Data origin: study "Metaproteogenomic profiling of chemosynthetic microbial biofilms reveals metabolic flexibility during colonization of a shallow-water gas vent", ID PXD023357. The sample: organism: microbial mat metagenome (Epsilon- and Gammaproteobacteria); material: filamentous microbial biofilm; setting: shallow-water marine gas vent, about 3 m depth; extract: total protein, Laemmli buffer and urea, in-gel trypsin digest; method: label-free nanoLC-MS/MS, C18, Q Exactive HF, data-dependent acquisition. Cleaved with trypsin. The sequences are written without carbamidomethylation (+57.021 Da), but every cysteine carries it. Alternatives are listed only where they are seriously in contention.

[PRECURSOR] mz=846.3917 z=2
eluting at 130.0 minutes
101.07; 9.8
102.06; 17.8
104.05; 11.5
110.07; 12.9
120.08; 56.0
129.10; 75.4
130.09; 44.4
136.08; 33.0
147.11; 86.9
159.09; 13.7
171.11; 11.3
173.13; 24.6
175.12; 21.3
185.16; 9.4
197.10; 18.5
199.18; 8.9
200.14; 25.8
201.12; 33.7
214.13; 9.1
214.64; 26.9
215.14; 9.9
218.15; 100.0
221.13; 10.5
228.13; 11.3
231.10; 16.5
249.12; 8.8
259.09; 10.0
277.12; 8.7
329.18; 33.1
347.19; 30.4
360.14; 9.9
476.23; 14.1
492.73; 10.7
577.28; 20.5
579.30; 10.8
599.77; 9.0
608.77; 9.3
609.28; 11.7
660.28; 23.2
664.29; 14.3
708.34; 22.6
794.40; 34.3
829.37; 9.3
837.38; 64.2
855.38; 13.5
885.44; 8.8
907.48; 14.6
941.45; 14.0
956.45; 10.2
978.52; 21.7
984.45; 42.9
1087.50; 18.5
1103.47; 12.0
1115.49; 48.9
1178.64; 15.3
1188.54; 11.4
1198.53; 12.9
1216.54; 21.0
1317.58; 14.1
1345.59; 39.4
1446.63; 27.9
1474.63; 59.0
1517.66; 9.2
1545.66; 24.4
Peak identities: -
Interpretation: unassigned
Neutral mass: 1690.769 Da